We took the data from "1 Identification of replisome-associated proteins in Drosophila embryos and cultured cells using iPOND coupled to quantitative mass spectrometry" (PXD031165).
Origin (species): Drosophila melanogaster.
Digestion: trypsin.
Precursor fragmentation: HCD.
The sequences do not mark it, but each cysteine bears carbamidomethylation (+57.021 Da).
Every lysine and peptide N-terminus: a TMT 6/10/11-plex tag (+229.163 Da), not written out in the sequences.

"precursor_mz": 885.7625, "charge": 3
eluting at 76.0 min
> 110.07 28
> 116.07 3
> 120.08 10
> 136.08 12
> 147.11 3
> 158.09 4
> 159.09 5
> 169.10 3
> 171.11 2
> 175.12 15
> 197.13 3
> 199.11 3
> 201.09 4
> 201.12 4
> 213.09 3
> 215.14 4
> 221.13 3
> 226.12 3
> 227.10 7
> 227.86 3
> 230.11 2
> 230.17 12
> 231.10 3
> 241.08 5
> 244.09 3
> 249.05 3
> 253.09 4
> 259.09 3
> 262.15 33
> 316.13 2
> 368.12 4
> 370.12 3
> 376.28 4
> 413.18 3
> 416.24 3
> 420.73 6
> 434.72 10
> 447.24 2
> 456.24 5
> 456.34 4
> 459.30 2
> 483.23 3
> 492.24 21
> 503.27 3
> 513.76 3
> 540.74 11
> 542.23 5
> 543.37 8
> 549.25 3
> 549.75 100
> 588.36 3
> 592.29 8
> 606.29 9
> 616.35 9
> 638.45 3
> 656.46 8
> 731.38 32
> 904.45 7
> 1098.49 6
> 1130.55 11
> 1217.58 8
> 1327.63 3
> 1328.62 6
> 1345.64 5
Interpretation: GESLDHDDLVQSPEWEIVDSR
Confidence: near certain
Alternative assignments: nothing close
Mods: only the fixed ones | Calculated mass: 2654.2663 Da | Precursor mass error: -0.2 ppm | Share of listed intensity explained: 75% | Measured neutral mass: 2654.266 Da | Order taken from the database: G1-E2, P13-E14, W15-D19
Fragment ions: {"110.07": "immonium H", "158.09": "y_1-NH3", "159.09": "immonium W", "175.12": "y_1", "199.11": "int PE-CO", "201.12": "int SL", "227.10": "int PE", "230.11": "y_4-NH3++", "230.17": "whole tag", "253.09": "int DH", "262.15": "y_2", "316.13": "int EW", "368.12": "int DHD", "413.18": "int PEW", "416.24": "b_2", "434.72": "b_6++", "456.24": "int DLVQ", "483.23": "b_7-H2O++", "492.24": "b_7++", "503.27": "b_3", "540.74": "b_8-H2O++", "542.23": "int PEWE", "549.75": "b_8++", "588.36": "a_4", "606.29": "b_9++", "616.35": "b_4", "731.38": "b_5", "904.45": "y_7", "1098.49": "b_8", "1130.55": "y_9", "1217.58": "y_10", "1327.63": "y_11-H2O", "1328.62": "y_11-NH3", "1345.64": "y_11"}